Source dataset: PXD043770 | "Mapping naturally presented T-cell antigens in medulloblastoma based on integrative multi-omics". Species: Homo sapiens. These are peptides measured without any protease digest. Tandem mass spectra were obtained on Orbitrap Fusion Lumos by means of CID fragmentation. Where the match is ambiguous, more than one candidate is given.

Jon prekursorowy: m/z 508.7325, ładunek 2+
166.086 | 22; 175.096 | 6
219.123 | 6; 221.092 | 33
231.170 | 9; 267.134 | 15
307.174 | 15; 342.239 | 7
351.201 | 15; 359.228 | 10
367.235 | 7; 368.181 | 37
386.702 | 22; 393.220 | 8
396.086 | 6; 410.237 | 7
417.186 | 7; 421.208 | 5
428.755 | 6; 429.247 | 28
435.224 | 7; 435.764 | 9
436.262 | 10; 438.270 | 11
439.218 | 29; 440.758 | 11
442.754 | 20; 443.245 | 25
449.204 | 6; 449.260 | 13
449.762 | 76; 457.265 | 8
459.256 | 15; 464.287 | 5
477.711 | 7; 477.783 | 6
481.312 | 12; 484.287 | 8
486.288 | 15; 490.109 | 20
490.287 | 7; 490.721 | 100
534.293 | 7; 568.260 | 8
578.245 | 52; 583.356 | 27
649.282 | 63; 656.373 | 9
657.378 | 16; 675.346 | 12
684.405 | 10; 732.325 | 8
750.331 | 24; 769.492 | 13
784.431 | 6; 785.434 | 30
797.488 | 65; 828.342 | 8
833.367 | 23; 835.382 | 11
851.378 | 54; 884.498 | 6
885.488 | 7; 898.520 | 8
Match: VADYEATTF 0.99
Molecular formula: C46H65N9O17; Mass error: +0.6 ppm; Explained intensity: 31%; Bond coverage: 5 of 8; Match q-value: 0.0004; Observed mass: 1015.450 Da
Ion assignments:
166.086 | 22 "y1"; 175.096 | 6 "unknown"
219.123 | 6 "unknown"; 221.092 | 33 "unknown"
231.170 | 9 "unknown"; 267.134 | 15 "y2"
307.174 | 15 "unknown"; 342.239 | 7 "unknown"
351.201 | 15 "unknown"; 359.228 | 10 "unknown"
367.235 | 7 "unknown"; 368.181 | 37 "y3"
386.702 | 22 "unknown"; 393.220 | 8 "unknown"
396.086 | 6 "unknown"; 410.237 | 7 "unknown"
417.186 | 7 "unknown"; 421.208 | 5 "y4-18"
428.755 | 6 "unknown"; 429.247 | 28 "unknown"
435.224 | 7 "unknown"; 435.764 | 9 "unknown"
436.262 | 10 "unknown"; 438.270 | 11 "unknown"
439.218 | 29 "y4"; 440.758 | 11 "unknown"
442.754 | 20 "unknown"; 443.245 | 25 "unknown"
449.204 | 6 "b4"; 449.260 | 13 "unknown"
449.762 | 76 "unknown"; 457.265 | 8 "unknown"
459.256 | 15 "unknown"; 464.287 | 5 "unknown"
477.711 | 7 "unknown"; 477.783 | 6 "unknown"
481.312 | 12 "unknown"; 484.287 | 8 "unknown"
486.288 | 15 "unknown"; 490.109 | 20 "unknown"
490.287 | 7 "unknown"; 490.721 | 100 "unknown"
534.293 | 7 "unknown"; 568.260 | 8 "y5"
578.245 | 52 "b5"; 583.356 | 27 "unknown"
649.282 | 63 "b6"; 656.373 | 9 "unknown"
657.378 | 16 "unknown"; 675.346 | 12 "unknown"
684.405 | 10 "unknown"; 732.325 | 8 "b7-18"
750.331 | 24 "b7"; 769.492 | 13 "unknown"
784.431 | 6 "unknown"; 785.434 | 30 "unknown"
797.488 | 65 "unknown"; 828.342 | 8 "y7-18"
833.367 | 23 "b8-18"; 835.382 | 11 "unknown"
851.378 | 54 "b8"; 884.498 | 6 "unknown"
885.488 | 7 "unknown"; 898.520 | 8 "unknown"